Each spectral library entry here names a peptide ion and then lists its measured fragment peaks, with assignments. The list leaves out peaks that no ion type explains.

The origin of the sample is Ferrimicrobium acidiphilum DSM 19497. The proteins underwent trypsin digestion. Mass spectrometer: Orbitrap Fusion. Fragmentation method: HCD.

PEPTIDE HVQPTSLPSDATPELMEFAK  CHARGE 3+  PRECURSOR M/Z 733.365
282.1087 6 (int(PSD-H2O)); 300.1187 16 (int(PSD)); 316.6612 4 (b6-H2O(2+)); 365.1906 5 (b3); 371.1559 7 (int(PSDA)); 482.7439 36 (y8(2+))
567.2841 7 (b11(2+)); 617.8096 5 (b12(2+)); 625.2979 6 (y5); 632.3162 6 (b6-H2O); 650.3268 9 (b6); 709.3388 6 (y13-H2O(2+))
709.8453 6 (y13-H2O(2+) isotope); 718.3451 15 (y13(2+)); 727.3669 15 (parent-H2O(3+)); 738.3838 8 (y6); 745.3997 17 (b7-H2O); 746.3890 6 (b7-NH3)
763.4098 62 (b7); 867.4279 7 (y7); 964.4802 100 (y8); 1062.5112 9 (b10); 1065.5317 19 (y9); 1133.5618 13 (b11)
1136.5741 5 (y10); 1234.6067 14 (b12); 1251.5948 6 (y11); 1338.6245 5 (y12); 1417.6620 7 (y13-H2O); 1435.6686 10 (y13)
Confidence: confident

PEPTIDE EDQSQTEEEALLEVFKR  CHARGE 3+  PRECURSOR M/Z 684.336
227.0660 14 (b2-H2O); 244.0936 10 (int(DQ)); 355.1240 28 (b3-H2O); 442.1541 8 (b4-H2O); 450.2825 6 (y3); 488.3026 8 (y8(2+))
549.3538 11 (y4); 552.8242 7 (y9(2+)); 608.3443 6 (y10-H2O(2+)); 617.3464 17 (y10(2+)); 672.8668 8 (y11-H2O(2+)); 678.3927 24 (y5)
681.8680 36 (y11(2+)); 732.3909 100 (y12(2+)); 787.4171 20 (y13-H2O(2+)); 787.9100 27 (y13-NH3(2+)); 791.4774 24 (y6); 796.4207 39 (y13(2+))
830.9337 19 (y14-H2O(2+)); 839.9375 91 (y14(2+)); 895.4565 25 (y15-NH3(2+)); 903.9648 13 (y15(2+)); 904.5533 13 (y7); 961.4788 8 (y16(2+))
975.5947 14 (y8); 1104.6414 10 (y9); 1233.6753 6 (y10)
Confidence: confident

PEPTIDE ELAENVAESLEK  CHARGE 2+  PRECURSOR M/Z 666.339
147.1127 5 (y1); 173.0923 3 (int(AE-CO)); 201.0872 18 (int(AE)); 215.1391 51 (a2); 225.1235 10 (b2-H2O); 243.1343 24 (b2)
244.0929 4 (int(EN)); 276.1556 8 (y2); 296.1608 16 (b3-H2O); 314.1720 9 (b3); 315.1305 9 (int(AEN)); 389.2401 5 (y3)
414.1995 5 (int(AENV)); 425.2039 8 (b4-H2O); 443.2139 4 (b4); 476.2722 21 (y4); 536.2721 3 (y10-H2O(2+)); 536.7662 5 (y10-NH3(2+))
539.2471 8 (b5-H2O); 540.2349 5 (b5-NH3); 557.2600 3 (b5); 587.3067 4 (y5-H2O); 605.3157 24 (y5); 638.3157 21 (b6-H2O)
656.3254 5 (b6); 676.3530 100 (y6); 775.4211 36 (y7); 872.4384 7 (y8-NH3); 889.4646 71 (y8); 1000.4992 6 (y9-H2O)
1001.4816 9 (y9-NH3); 1018.5073 49 (y9); 1072.5259 4 (y10-NH3); 1089.5435 90 (y10)
Confidence: confident

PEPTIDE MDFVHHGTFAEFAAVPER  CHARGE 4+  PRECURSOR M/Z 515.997
175.1187 12 (y1); 201.1106 12 (y3(2+)); 219.1124 2 (int(FA)); 304.1615 4 (y2); 348.1560 3 (int(FAE)); 384.1889 6 (y3-NH3)
394.1429 3 (b3); 401.2146 100 (y3); 500.2831 21 (y4); 527.7314 2 (b9-H2O(2+)); 536.7379 8 (b9(2+)); 563.2518 2 (b10-H2O(2+))
571.3209 43 (y5); 572.2538 14 (b10(2+)); 627.7732 3 (b11-H2O(2+)); 636.7780 81 (b11(2+)); 642.3572 12 (y6); 701.3077 4 (b12-H2O(2+))
701.8086 5 (b12-H2O(2+) isotope); 710.3124 49 (b12(2+)); 710.8135 51 (b12(2+) isotope); 736.8266 4 (b13-H2O(2+)); 745.8309 42 (b13(2+)); 781.3495 16 (b14(2+))
789.4249 2 (y7); 925.3996 3 (b8); 1072.4717 3 (b9); 1143.5001 5 (b10); 1272.5464 16 (b11)
Confidence: confident

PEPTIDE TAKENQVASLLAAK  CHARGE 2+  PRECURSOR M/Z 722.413
129.1018 51 (y1-H2O); 145.0968 8 (a2); 147.1124 11 (y1); 173.0917 5 (b2); 200.1392 7 (y2-H2O); 218.1498 22 (y2)
289.1870 23 (y3); 301.1872 9 (b3); 402.2714 12 (y4); 412.2190 9 (b4-H2O); 430.2302 21 (b4); 512.7776 6 (b10-H2O(2+))
515.3559 6 (y5); 544.2747 8 (b5); 602.3879 15 (y6); 627.8577 8 (y12-NH3(2+)); 636.3711 100 (y12(2+)); 671.8902 16 (y13(2+))
673.4257 33 (y7); 713.4081 13 (parent-H2O(2+)); 713.9030 32 (parent-NH3(2+)); 754.3792 5 (b7-NH3); 771.4005 10 (b7); 772.4937 29 (y8)
842.4409 6 (b8); 900.5538 15 (y9); 929.4734 5 (b9); 1014.5942 56 (y10); 1042.5499 12 (b10); 1125.6263 7 (y11-H2O)
1126.6125 6 (y11-NH3); 1143.6376 62 (y11); 1155.6389 11 (b11); 1226.6735 10 (b12); 1271.7339 13 (y12)
Confidence: confident